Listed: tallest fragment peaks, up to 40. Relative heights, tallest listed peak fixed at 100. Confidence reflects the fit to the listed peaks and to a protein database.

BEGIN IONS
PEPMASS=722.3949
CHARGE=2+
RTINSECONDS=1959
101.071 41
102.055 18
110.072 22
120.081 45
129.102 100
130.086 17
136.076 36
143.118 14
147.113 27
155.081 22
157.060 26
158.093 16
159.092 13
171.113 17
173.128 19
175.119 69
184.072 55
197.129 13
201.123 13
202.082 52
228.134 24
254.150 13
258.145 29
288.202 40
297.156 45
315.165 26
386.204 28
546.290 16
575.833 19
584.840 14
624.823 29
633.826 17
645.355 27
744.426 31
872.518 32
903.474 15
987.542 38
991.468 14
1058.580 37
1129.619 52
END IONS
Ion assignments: 175.119 = y1, 184.072 = b2-H2O, 202.082 = b2, 1129.619 = y10, 297.156 = b3-H2O, 288.202 = y2, 987.542 = y8, 1058.580 = y9, 872.518 = y7, 744.426 = y6, 386.204 = b4, 645.355 = y5, 315.165 = b3, 173.128 = int. SL-CO, 102.055 = Imm-E, 546.290 = y4, 158.093 = y1-NH3, 201.123 = int. SL
Interpretation: (+57.02)-GSLAADKVVEEIR
Confidence: 70%
Measured neutral mass: 1442.775 Da

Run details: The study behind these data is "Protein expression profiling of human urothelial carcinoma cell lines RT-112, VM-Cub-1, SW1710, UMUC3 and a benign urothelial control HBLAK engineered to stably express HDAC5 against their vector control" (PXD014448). Sample: Homo sapiens. Conditions of this sample: strain: HBLAK; material: cultured cells; genotype: empty vector control; health: benign urothelial; medium: CnT-Prime epithelial culture medium. The peptides come from proteins digested with trypsin. Acquisition details: instrument Q Exactive, fragmentation HCD.